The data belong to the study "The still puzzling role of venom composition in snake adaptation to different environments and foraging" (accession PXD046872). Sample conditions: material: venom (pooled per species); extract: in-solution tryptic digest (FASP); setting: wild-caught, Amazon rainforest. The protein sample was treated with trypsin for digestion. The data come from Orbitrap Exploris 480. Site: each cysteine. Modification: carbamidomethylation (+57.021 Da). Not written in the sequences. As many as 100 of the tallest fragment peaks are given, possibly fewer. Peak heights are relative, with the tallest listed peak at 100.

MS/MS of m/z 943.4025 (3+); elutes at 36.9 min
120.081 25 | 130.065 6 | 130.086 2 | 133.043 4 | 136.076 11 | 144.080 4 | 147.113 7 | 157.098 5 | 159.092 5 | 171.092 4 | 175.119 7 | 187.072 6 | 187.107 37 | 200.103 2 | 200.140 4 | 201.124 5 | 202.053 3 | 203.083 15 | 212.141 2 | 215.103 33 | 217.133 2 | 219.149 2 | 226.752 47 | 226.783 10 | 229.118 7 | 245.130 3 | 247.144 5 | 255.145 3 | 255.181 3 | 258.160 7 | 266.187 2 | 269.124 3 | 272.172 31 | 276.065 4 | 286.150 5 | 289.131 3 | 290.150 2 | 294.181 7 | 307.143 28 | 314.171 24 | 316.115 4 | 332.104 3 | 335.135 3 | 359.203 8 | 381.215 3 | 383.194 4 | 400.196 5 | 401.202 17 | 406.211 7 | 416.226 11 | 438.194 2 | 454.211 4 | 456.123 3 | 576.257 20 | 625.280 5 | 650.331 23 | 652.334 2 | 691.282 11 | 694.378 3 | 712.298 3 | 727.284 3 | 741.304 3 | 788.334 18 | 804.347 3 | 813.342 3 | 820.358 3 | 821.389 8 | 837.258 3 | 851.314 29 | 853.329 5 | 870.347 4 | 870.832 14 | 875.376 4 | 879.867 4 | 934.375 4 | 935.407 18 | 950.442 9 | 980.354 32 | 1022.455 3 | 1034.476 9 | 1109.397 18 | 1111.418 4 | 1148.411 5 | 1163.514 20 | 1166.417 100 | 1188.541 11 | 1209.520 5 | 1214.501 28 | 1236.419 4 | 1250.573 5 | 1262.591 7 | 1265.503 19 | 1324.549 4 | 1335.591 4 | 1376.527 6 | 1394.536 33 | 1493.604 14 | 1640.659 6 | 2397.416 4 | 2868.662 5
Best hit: DVVSPPVCGNYFVEVGEECDCGSPR 0.99
Modifications: only the fixed ones; Calculated mass: 2827.1888 Da; Mass error: -1.1 ppm; Explained intensity: 61%; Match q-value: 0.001; Observed mass: 2827.186 Da; Order not shown by the fragments: D1-V2, P5-V7, C8-Y11
Peak assignments: 120.081 imm. F, 133.043 imm. C(cam), 136.076 imm. Y, 157.098 internal VG, 175.119 y1, 187.072 internal GE, 187.107 a2, 200.103 y4-NH3++, 201.124 internal VE-CO, 215.103 b2, 219.149 internal FV-CO, 229.118 internal VE, 247.144 internal FV, 255.145 y2-NH3, 272.172 y2, 276.065 internal CD, 294.181 internal PPV, 314.171 b3, 316.115 internal GEE, 332.104 internal CGN, 335.135 internal GNY, 359.203 y3, 381.215 internal VSPP, 383.194 b4-H2O, 401.202 b4, 416.226 y4, 454.211 internal PPVC, 576.257 y5, 625.280 internal PPVCGN, 691.282 y6, 694.378 b7, 851.314 y7, 980.354 y8, 1109.397 y9, 1148.411 y10-H2O, 1166.417 y10, 1188.541 b11, 1214.501 y21++, 1265.503 y11, 1335.591 b12, 1376.527 y12-H2O, 1394.536 y12, 1493.604 y13, 1640.659 y14